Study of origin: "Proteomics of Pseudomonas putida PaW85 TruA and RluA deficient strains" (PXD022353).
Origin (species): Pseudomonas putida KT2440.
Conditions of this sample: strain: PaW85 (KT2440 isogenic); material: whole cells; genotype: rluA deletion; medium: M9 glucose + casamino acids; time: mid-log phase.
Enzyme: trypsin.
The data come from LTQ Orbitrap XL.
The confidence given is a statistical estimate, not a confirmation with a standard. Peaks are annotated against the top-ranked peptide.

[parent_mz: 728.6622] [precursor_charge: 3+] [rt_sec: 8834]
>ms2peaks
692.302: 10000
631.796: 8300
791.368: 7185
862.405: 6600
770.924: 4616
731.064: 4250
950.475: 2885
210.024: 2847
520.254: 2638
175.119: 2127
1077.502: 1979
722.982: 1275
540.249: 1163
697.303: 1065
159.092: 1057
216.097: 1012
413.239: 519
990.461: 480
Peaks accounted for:
Imm-W	159.09
y1	175.12
SQ internal	216.10
y4	520.25
y6	692.30
b11++	697.30
precursor-NH3+++	722.98
y7	791.37
y8	862.41
y9	990.46
y10	1077.50
Peptide: NRDKWDEYSQAVGDMVDR
Reliability: 0.85
Also possible: anything else, 0.15
Mods: none
Formula: C91H138N28O33S
Backbone bonds with an ion: 7 of 17
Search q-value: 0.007
Protein match: Polyphosphate kinase-2-related domain-containing protein (PP_1752, Q88M23)
Residues: 440-457
Taxon: Pseudomonas putida
Neutral mass: 2182.965 Da
Order not shown by the fragments: N1-Y8, G13-D14, M15-D17